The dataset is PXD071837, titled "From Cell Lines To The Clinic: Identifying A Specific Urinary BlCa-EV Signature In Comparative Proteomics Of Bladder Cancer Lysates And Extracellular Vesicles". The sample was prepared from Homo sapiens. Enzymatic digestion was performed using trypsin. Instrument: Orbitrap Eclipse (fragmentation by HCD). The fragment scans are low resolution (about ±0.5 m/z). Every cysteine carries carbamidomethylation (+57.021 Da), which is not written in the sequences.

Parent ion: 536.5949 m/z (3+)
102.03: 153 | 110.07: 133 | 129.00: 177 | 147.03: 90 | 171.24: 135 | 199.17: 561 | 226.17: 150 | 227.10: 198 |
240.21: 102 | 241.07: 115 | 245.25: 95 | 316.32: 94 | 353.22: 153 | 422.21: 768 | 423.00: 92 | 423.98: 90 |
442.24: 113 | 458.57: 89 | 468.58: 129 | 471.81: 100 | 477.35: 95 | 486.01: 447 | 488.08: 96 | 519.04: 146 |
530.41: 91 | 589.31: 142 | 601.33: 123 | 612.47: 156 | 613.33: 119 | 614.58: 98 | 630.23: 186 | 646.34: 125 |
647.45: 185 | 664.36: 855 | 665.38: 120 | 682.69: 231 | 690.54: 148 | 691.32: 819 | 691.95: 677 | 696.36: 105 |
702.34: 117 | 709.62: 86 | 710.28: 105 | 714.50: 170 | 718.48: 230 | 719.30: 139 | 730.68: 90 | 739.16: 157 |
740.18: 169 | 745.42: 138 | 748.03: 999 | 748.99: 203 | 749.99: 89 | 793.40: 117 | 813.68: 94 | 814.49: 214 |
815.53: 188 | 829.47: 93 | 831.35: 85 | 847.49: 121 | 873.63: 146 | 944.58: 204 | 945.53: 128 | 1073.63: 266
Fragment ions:
- y(3)+ +SCR, 422.21
- y(5)+ +EI, 664.36
- y(6)+ +E, 793.40
- y(11)++, 691.32
- y(12)++ +L, 748.03
- b(6)+, 714.50
- b(8)+ +TE, 944.58
- b(9)+ +E, 1073.63
- a(2)+, 199.17
- y(5)+ isotope, 665.38
- b(8)+ isotope, 945.53
Rank 1: ILSREDTEEISCR (0.99)
Modifications: only the fixed ones
Elemental formula: C64H110N20O26S
Monoisotopic mass: 1606.7621 Da
Intensity explained: 39%
Bonds covered: 7 of 12
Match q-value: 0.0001
Source protein: B-cell lymphoma/leukemia 10 (BCL10, O95999)